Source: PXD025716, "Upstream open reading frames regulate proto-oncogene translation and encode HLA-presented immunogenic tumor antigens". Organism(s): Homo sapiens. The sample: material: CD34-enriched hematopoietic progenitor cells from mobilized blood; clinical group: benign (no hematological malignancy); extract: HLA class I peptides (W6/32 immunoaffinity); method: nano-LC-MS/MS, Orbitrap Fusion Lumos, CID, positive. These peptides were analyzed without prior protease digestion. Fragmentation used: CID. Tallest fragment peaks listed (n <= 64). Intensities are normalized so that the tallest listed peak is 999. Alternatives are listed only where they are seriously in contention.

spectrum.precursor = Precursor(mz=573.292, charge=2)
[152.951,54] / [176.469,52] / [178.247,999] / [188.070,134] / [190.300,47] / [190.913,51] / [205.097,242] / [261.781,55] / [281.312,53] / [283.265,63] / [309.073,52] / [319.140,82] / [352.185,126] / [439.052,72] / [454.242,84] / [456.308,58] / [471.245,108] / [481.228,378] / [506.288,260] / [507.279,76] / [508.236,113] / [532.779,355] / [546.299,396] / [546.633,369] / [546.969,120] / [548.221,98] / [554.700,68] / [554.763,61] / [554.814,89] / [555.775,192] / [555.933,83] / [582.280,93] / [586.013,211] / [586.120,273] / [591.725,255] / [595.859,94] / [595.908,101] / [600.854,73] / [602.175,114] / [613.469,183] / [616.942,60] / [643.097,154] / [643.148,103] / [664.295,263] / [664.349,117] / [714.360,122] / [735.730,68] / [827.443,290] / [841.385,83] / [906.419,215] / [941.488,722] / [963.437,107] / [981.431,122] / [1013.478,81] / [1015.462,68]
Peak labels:
205.10	y(1) +W
319.14	y(2) +N
454.24	b(4)
714.36	b(6) +IM[+15.9949]
827.44	b(7) +L
941.49	b(8) +N
471.25	b(8)++
Proposed sequence: RAPEIM[+15.9949]LNW 0.99
Modifications: oxidation on M6 | Elemental formula: C51H80N14O14S | Monoisotopic mass: 1144.5699 Da | Share of listed intensity explained: 18% | Cleavages seen: 4 of 8 | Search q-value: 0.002 | Residues whose order the peaks leave open: R1-E4, I5-M6